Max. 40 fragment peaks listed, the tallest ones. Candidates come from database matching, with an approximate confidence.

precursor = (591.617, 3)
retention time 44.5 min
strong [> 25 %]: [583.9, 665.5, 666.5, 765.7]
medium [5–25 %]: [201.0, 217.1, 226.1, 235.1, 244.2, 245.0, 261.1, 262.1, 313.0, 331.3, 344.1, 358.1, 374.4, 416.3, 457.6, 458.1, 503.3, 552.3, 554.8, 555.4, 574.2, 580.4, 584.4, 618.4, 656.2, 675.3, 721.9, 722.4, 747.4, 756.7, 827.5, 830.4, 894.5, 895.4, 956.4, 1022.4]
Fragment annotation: y2+ (261.1), y4+ (503.3), y5+ (618.4), y6+ (747.4), y7+ (894.5), y8+ (1022.4), y9++ (555.4), y10++ (583.9), y11++ (665.5), y12++ (721.9), y13++ (765.7), y14++ (830.4), b3+ (244.2), b4+ (331.3), y11-H2O++ (656.2), b3-H2O+ (226.1), a5+ (416.3), y3+ or y6++ (374.4), y13-H2O++ or b14++ (756.7), y7+ isotope (895.4)
Peptide candidates: {"GGESIYGSKFEDEINK": "99%"}
Modifications: none
Elemental formula: C77H117N19O29
Species: Arabidopsis thaliana
Measured neutral mass: 1771.829 Da
Residues the ladder does not order: E13-I14, N15-K16

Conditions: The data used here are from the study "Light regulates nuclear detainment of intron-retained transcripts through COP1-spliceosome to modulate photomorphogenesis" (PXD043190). The sample was obtained from Arabidopsis thaliana. Sample conditions: genotype: DCS6 overexpression (YFP tag); treatment: immunoprecipitation bait DCS6 (YFP tag). Protein digestion was performed with trypsin. Which instrument and fragmentation? Orbitrap Fusion and HCD. Fragment masses are of low resolution, good to about 0.5 m/z.